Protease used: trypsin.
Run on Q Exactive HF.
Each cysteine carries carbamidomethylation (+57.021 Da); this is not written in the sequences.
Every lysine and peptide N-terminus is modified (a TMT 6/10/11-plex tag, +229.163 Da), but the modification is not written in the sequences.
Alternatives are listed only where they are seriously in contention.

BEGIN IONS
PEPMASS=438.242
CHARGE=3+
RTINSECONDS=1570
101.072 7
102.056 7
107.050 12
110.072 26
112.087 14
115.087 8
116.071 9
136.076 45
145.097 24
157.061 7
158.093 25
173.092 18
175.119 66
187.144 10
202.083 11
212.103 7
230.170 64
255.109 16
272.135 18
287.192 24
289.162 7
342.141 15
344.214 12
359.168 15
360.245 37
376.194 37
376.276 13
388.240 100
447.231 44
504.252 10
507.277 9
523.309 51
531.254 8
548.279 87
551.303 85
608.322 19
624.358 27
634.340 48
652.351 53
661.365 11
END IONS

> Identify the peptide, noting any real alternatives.
GTYTITASNR, confident, 99%

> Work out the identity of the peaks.
388.240 -> b2; 548.279 -> y5; 551.303 -> b3; 175.119 -> y1; 230.170 -> cleaved tag; 652.351 -> b4; 523.309 -> a3; 634.340 -> b4-H2O; 136.076 -> Y immonium; 447.231 -> y4; 360.245 -> a2; 376.194 -> y3; 624.358 -> a4; 158.093 -> y1-NH3; 287.192 -> b1; 145.097 -> TA-CO internal; 272.135 -> y2-NH3; 173.092 -> TA internal; 359.168 -> y3-NH3; 112.087 -> R-NH3 immonium; 661.365 -> y6; 202.083 -> SN internal; 531.254 -> y5-NH3; 289.162 -> y2

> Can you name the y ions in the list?
y1, y2, y3, y4, y5 and y6.

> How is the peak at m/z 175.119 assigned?
At m/z 175.119: y1, corresponding to the last residue (R), charge 1+.

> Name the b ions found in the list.
b1, b2, b3 and b4.